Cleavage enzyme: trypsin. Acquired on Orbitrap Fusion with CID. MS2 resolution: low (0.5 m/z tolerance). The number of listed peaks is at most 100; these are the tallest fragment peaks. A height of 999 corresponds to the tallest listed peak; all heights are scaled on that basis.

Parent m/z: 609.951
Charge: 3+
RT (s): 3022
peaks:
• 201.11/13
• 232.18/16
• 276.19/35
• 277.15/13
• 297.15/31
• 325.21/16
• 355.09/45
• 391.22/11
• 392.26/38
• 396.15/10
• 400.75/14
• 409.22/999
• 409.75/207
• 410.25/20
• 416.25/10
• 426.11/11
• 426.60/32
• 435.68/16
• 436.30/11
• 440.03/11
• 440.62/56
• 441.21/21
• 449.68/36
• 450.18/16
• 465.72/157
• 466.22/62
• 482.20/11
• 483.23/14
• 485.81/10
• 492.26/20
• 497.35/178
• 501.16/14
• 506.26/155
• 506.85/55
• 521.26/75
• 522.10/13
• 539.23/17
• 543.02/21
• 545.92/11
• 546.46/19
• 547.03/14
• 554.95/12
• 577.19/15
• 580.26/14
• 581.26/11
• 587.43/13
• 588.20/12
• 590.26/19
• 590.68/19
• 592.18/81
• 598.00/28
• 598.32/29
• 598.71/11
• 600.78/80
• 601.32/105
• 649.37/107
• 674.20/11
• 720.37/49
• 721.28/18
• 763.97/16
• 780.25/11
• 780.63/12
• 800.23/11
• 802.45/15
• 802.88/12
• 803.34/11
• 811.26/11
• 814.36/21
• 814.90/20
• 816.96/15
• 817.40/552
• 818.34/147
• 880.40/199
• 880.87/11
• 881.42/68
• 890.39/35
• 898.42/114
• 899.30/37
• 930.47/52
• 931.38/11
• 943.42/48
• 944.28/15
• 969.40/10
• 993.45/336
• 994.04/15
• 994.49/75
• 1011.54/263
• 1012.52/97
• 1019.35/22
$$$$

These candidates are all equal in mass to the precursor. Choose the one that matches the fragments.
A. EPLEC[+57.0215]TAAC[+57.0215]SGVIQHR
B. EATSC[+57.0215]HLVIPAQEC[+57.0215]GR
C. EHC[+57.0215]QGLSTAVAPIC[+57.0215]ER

The peptide is EATSC[+57.0215]HLVIPAQEC[+57.0215]GR (B).

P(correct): 99%
Peak identities:
392.26	y3
521.26	y4
649.37	y5
817.40	y7
409.22	y7^2+
930.47	y8
465.72	y8^2+
814.36	y14^2+
898.42	b8
449.68	b8^2+
1011.54	b9
880.40	b8-H2O
993.45	b9-H2O
497.35	b9-H2O^2+
506.26	b9^2+ or y9-H2O^2+
522.10	y4 13C
818.34	y7 13C
899.30	b8 13C
931.38	y8 13C
1012.52	b9 13C